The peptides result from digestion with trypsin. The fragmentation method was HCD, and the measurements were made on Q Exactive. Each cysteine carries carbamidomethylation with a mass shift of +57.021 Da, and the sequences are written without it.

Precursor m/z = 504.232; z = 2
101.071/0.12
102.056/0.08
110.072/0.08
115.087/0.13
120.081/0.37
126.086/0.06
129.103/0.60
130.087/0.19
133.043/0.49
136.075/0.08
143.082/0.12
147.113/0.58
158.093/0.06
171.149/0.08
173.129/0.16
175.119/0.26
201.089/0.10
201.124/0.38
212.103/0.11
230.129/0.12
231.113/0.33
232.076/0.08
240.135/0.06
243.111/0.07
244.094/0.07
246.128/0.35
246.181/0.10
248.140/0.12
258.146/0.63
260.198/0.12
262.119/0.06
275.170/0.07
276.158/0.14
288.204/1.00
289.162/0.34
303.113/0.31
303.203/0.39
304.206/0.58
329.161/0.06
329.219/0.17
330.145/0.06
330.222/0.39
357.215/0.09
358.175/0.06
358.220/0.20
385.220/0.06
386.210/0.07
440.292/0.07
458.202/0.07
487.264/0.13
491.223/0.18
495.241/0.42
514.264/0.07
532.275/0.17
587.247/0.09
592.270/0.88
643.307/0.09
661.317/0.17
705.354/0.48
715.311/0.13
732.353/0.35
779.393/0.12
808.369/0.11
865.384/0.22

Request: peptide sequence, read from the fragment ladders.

Precursor m/z 504.232, charge 2+, neutral mass 1006.449 Da.

Stepping through the y ions from the C-terminus, beginning from water plus a proton (19.018):
y1 175.119: +156.101 = R
y2 289.162: +114.043 = N
y4 491.223: +202.061 = perhaps A + M, or D + S (order unknown)
y5 592.270: +101.047 = T
y6 705.354: +113.084 = L/I
y7 865.384: +160.030 = C(+57.02)
Step from the final y ion to the whole peptide (MH+): 142.07 = possibly A + A

The b series goes from the N-terminus, and its starting value is a proton (1.007):
b2 143.082: +142.075 = possibly A + A
b3 303.113: +160.031 = C(+57.02)

So far the sequence reads <gap 142.075>CLT<gap 202.061>NR, with masses in place of the unread parts. L is written for L/I.

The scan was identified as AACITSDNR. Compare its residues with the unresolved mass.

142.075 Da is AA, whose residues add up to 142.074.
202.061 Da is SD, whose residues add up to 202.059.
Peptide mass: 1006.450 Da (calculated).

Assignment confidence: 0.99
Peak annotations:
592.27,y5
133.04,C(cam) immonium
705.35,y6
289.16,y2
303.11,b3
175.12,y1
865.38,y7
491.22,y4
115.09,a2
143.08,b2
158.09,y1-17